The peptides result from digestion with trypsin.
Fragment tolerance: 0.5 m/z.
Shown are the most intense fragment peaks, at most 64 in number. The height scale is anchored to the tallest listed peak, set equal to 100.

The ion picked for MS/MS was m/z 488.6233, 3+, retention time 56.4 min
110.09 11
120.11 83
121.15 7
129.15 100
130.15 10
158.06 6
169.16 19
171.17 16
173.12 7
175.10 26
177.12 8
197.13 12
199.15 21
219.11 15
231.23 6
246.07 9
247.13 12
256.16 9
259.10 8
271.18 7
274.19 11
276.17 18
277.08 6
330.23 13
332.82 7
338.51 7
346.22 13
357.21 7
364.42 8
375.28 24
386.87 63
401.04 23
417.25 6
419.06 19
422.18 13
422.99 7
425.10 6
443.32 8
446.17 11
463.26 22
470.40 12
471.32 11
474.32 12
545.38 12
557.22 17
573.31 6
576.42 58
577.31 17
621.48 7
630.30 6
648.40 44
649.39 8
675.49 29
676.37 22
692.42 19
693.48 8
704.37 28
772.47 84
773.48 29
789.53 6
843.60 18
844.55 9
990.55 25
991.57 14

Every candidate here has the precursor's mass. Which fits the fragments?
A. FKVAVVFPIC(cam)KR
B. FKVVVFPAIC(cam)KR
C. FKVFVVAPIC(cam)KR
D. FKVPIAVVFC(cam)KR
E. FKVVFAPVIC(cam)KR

Choice E (FKVVFAPVIC(cam)KR). Matches (b and y ions) = 7 for A, 10 for B, 10 for C, 5 for D and 18 for E.

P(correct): 0.99
Peak annotations: y1 +R at 175.10 | y3 +C(cam)K at 463.26 | y4 +I at 576.42 | y5 +V at 675.49 | y6 +P at 772.47 | y6++ at 386.87 | y7 +A at 843.60 | y7++ at 422.18 | y8 +F at 990.55 | y9++ +V at 545.38 | b2 +FK at 276.17 | b3 +V at 375.28 | b4 +V at 474.32 | b5 +F at 621.48 | b6 +A at 692.42 | b7 +P at 789.53 | y1-NH3 at 158.06 | b3-H2O at 357.21 | immonium F at 120.11 | y4 isotope at 577.31 | b6 isotope at 693.48 | y6 isotope at 773.48 | y7 isotope at 844.55 | y8 isotope at 991.57